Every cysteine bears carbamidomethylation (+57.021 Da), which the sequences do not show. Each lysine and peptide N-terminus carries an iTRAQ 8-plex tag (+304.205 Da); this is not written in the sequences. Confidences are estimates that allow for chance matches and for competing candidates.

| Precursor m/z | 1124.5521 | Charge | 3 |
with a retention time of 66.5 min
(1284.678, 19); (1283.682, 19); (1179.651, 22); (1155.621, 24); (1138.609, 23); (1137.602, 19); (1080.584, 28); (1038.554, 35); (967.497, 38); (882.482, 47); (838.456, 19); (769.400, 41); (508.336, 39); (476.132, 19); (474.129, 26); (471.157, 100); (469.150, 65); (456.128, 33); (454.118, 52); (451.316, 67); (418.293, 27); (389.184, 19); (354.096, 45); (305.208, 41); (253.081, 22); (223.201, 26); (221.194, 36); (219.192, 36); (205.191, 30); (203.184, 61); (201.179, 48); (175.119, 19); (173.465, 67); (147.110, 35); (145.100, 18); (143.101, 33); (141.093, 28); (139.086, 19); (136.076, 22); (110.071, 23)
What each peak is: y1 451.316, y2 508.336, y5 838.456, y6 967.497, y7 1080.584, y8 1179.651, b4 769.400, b5 882.482, b8 1155.621, b9 1283.682, b7-H2O 1038.554, b8-H2O 1137.602, imm(Y) 136.076, b8-H2O M+1 1138.609, b9 M+1 1284.678
Proposed peptides: {"STFEISSVQASDEGTYSVVIENSEGK": "high, 90%"}
Mods: only the fixed ones
Molecular formula: C131[13C]14H231N35[15N]2O54
Theoretical neutral mass: 3370.6877 Da
Error: -15.8 ppm
Matched intensity: 33%
Bond coverage: 10 of 25
Neutral mass: 3370.634 Da
Order not fixed by the main ion series: S1-E4, S6-V8, A10-V18, N22-E24

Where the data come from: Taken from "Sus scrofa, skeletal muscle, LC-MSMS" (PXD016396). This one is from Sus scrofa domesticus. Conditions of this sample: run type: fraction series; strain: Duroc x Landrace x Large White crossbred; material: longissimus dorsi skeletal muscle; multiplexed diets: control (1.31% lysine), lysine deficiency (0.83% lysine), lysine rescue, pooled reference; fraction: 10. Digestion enzyme: trypsin. Measured on Orbitrap Fusion (HCD).